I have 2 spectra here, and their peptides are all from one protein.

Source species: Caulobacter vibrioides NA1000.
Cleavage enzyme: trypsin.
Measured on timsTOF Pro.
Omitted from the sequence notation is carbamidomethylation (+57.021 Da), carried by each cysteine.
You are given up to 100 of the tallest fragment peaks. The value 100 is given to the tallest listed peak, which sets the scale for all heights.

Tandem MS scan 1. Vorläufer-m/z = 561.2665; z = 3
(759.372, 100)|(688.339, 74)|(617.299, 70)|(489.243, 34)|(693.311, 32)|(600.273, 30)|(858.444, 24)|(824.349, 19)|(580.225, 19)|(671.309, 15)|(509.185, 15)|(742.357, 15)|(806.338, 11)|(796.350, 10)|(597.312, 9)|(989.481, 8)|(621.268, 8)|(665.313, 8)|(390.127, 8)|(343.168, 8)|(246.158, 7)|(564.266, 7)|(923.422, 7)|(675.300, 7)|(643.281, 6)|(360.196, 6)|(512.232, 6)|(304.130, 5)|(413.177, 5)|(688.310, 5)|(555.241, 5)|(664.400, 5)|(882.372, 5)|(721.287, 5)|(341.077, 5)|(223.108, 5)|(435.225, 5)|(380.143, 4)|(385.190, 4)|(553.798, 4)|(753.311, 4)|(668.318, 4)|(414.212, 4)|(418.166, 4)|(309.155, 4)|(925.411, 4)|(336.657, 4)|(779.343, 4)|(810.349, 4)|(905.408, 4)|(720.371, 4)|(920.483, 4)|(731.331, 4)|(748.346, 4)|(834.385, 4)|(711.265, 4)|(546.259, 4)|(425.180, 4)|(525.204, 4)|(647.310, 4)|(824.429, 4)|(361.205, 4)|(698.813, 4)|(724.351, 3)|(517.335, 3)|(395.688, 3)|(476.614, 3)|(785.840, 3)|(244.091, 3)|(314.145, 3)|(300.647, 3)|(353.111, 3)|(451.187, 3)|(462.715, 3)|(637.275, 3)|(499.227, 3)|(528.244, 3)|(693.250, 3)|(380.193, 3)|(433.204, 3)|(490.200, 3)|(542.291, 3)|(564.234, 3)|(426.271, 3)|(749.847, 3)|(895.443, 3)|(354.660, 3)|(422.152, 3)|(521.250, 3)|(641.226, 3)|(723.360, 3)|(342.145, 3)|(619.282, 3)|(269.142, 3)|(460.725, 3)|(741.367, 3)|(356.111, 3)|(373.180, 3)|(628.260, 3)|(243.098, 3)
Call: LASYEEMVAAQENAR
Confidence: near certain
Peak assignments: 246.158 y2 +AR, 360.196 y3 +N, 489.243 y4 +E, 617.299 y5 +Q, 309.155 y5 2+, 688.339 y6 +A, 759.372 y7 +A, 380.193 y7 2+, 858.444 y8 +V, 989.481 y9 +M, 435.225 b4, 564.266 b5 +E, 693.311 b6 +E, 824.349 b7 +M, 923.422 b8 +V, 343.168 y3-NH3, 600.273 y5-NH3, 671.309 y6-NH3, 741.367 y7-H2O, 742.357 y7-NH3, 546.259 b5-H2O, 675.300 b6-H2O, 806.338 b7-H2O, 905.408 b8-H2O, 665.313 a6, 244.091 int EN, 380.143 int SYE, 451.187 int ASYE

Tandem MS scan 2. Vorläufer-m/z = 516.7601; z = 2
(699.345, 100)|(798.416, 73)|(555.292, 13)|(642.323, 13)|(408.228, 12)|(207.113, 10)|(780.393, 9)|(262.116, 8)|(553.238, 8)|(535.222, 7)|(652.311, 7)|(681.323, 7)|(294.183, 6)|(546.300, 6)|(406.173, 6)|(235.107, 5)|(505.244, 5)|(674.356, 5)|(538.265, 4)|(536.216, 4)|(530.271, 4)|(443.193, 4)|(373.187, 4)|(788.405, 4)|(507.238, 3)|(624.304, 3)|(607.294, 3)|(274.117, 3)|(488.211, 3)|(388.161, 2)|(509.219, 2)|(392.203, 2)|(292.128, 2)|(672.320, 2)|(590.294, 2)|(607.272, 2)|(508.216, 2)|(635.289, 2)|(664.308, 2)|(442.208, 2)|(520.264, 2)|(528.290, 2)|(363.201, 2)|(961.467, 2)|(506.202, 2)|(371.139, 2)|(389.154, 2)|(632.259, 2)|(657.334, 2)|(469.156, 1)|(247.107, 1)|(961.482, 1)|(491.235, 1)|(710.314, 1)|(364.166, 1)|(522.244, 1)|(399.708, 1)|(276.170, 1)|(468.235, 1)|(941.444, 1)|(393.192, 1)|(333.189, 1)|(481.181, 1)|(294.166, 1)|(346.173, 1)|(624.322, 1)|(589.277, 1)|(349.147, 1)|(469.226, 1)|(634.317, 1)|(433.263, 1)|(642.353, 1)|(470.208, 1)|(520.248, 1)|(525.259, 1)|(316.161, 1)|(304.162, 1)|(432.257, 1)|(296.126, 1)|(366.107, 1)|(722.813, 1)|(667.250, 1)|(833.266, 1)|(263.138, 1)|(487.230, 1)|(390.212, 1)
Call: AYVGSFNFK
Confidence: near certain
Peak assignments: 294.183 y2 +FK, 408.228 y3 +N, 555.292 y4 +F, 642.323 y5 +S, 699.345 y6 +G, 798.416 y7 +V, 399.708 y7 2+, 961.482 y8 +Y, 235.107 b2 +AY, 276.170 y2-H2O, 390.212 y3-H2O, 538.265 y4-NH3, 624.322 y5-H2O, 681.323 y6-H2O, 780.393 y7-H2O, 316.161 b3-H2O, 373.187 b4-H2O, 607.294 b6-H2O, 207.113 a2, 263.138 int YV, 274.117 int GSF-H2O, 292.128 int GSF, 406.173 int GSFN

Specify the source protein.
Energy-dependent translational throttle protein EttA (ettA, A0A0H3CA59).

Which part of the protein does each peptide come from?
LASYEEMVAAQENAR (289-303), AYVGSFNFK (426-434).

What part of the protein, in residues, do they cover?
Residues covered: 24; residues in the protein: 555; coverage: 4%.